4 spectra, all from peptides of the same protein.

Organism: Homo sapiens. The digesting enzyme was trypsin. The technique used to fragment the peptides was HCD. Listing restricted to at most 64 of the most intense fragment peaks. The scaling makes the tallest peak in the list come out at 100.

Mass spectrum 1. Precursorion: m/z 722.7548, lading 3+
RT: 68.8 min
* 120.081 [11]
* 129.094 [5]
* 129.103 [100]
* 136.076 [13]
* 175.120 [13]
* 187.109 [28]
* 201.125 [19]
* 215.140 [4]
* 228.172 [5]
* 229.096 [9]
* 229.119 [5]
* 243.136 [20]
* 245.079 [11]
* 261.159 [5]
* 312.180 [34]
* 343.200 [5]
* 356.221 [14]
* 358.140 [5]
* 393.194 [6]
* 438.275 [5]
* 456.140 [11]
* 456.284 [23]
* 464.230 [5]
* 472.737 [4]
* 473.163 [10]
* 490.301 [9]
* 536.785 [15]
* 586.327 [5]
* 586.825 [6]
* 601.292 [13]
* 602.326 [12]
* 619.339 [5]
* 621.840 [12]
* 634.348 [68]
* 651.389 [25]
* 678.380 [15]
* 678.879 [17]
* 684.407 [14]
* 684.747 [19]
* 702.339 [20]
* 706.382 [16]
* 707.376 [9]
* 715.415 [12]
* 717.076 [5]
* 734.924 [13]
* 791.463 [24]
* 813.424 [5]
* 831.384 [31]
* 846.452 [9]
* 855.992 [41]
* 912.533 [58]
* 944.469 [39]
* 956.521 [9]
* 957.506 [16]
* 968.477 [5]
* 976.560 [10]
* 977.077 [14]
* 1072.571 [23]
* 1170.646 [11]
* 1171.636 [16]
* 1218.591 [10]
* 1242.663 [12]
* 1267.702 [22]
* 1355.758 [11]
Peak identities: {"175.12": "y1 +R", "393.19": "y3 +SM", "464.23": "y4 +A", "601.29": "y5 +H", "702.34": "y6 +T", "831.38": "y7 +E", "944.47": "y8 +L", "472.74": "y8 2+", "1072.57": "y9 +K", "536.79": "y9 2+", "1171.64": "y10 +V", "586.33": "y10 2+", "1242.66": "y11 +A", "621.84": "y11 2+", "1355.76": "y12 +L", "678.38": "y12 2+", "734.92": "y13 2+ +I", "791.46": "y14 2+ +L", "855.99": "y15 2+ +E", "912.53": "y16 2+ +I", "651.39": "y17 3+ +K", "684.41": "y18 3+ +V", "343.20": "b3 +DVK", "456.28": "b4 +I", "438.28": "b4-H2O", "187.11": "a2", "717.08": "parent-NH3 3+", "215.14": "int. IE-CO", "228.17": "int. VK", "243.14": "int. IE", "356.22": "int. IEL", "586.83": "y10 2+ 13C", "678.88": "y12 2+ 13C", "684.75": "y18 3+ 13C"}
Proposed peptide: DVKIELILAVKLETHASMR
Probability: 0.99

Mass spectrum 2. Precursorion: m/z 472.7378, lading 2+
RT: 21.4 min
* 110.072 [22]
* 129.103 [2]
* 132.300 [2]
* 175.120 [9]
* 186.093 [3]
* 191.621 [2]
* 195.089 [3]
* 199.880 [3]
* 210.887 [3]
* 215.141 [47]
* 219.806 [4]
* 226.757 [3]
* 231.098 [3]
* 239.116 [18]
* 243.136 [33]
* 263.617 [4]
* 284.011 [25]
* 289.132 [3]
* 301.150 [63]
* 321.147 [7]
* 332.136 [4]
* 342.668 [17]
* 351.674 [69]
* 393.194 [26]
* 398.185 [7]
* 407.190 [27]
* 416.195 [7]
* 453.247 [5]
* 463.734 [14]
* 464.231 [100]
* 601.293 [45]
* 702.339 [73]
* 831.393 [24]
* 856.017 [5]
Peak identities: {"175.12": "y1 +R", "393.19": "y3 +SM", "464.23": "y4 +A", "601.29": "y5 +H", "301.15": "y5 2+", "702.34": "y6 +T", "351.67": "y6 2+", "416.20": "y7 2+ +E", "243.14": "b2 +LE", "289.13": "y2-NH3", "342.67": "y6-H2O 2+", "407.19": "y7-H2O 2+", "215.14": "a2", "463.73": "parent-H2O 2+", "231.10": "int. ET", "239.12": "int. TH", "110.07": "immonium H"}
Proposed peptide: LETHASMR
Probability: 0.99

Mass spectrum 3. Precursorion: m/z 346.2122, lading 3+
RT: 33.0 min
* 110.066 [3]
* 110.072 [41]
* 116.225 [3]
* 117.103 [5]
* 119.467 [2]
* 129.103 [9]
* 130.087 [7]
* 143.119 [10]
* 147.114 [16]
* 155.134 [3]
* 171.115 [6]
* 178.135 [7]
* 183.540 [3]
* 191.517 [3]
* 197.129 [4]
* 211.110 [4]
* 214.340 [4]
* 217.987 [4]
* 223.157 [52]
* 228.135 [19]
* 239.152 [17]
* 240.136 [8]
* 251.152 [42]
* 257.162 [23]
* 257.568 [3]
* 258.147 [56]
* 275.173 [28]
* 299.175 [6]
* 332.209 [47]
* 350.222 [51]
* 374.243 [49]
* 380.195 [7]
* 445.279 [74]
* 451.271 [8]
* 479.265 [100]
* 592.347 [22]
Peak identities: {"147.11": "y1 +K", "275.17": "y2 +Q", "374.24": "y3 +V", "445.28": "y4 +A", "251.15": "b2 +HI", "350.22": "b3 +V", "479.27": "b4 +E", "240.14": "b4 2+", "592.35": "b5 +L", "129.10": "y1-H2O", "130.09": "y1-NH3", "257.16": "y2-H2O", "258.15": "y2-NH3", "332.21": "b3-H2O", "223.16": "a2", "451.27": "a4", "143.12": "int. AV-CO", "171.12": "int. AV", "228.14": "int. VQ", "299.18": "int. AVQ", "110.07": "immonium H"}
Proposed peptide: HIVELAVQK
Probability: 0.99

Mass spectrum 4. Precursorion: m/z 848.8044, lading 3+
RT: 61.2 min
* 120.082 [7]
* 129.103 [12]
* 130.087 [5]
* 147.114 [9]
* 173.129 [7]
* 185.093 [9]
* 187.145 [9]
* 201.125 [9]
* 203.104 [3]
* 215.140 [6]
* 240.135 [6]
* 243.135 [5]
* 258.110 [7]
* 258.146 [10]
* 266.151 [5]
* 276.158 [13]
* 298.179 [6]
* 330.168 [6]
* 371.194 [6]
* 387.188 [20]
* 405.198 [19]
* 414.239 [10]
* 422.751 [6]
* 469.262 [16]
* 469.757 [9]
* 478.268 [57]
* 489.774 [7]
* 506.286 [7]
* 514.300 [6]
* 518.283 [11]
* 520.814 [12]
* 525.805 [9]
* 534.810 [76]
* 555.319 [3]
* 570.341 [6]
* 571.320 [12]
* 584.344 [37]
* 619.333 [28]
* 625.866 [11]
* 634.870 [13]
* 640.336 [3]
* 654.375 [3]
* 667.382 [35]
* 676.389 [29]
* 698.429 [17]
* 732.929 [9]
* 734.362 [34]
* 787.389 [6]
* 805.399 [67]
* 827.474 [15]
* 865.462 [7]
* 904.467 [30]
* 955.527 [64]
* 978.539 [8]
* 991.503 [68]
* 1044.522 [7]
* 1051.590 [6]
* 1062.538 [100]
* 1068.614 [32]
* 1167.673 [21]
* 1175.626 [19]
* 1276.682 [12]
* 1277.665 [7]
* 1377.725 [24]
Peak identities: {"147.11": "y1 +K", "276.16": "y2 +E", "405.20": "y3 +E", "203.10": "y3 2+", "518.28": "y4 +I", "619.33": "y5 +T", "734.36": "y6 +D", "805.40": "y7 +A", "904.47": "y8 +V", "991.50": "y9 +S", "1062.54": "y10 +A", "1175.63": "y11 +I", "1276.68": "y12 +T", "1377.73": "y13 +T", "514.30": "b5", "698.43": "b7 +AL", "827.47": "b8 +E", "414.24": "b8 2+", "955.53": "b9 +Q", "478.27": "b9 2+", "1068.61": "b10 +L", "534.81": "b10 2+", "1167.67": "b11 +V", "584.34": "b11 2+", "634.87": "b12 2+ +T", "129.10": "y1-H2O", "130.09": "y1-NH3", "258.15": "y2-H2O", "387.19": "y3-H2O", "787.39": "y7-H2O", "1044.52": "y10-H2O", "469.26": "b9-H2O 2+", "469.76": "b9-NH3 2+", "1051.59": "b10-NH3", "525.81": "b10-H2O 2+", "625.87": "b12-H2O 2+", "676.39": "b13-H2O 2+", "732.93": "b14-H2O 2+", "173.13": "int. VT-CO", "187.15": "int. TI-CO", "201.13": "int. VT", "215.14": "int. TI", "243.14": "int. LE", "258.11": "int. EQ", "330.17": "int. DTI", "371.19": "int. LEQ"}
Proposed peptide: NGTKLALEQLVTTIASVADTIEEK
Probability: 0.99

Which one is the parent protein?
Ran-binding protein 6 (RANBP6, O60518).

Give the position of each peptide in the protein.
DVKIELILAVKLETHASMR (96-114), LETHASMR (107-114), NGTKLALEQLVTTIASVADTIEEK (511-534), HIVELAVQK (548-556).

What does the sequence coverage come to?
Residue count: 52 covered of 1105 total (5%).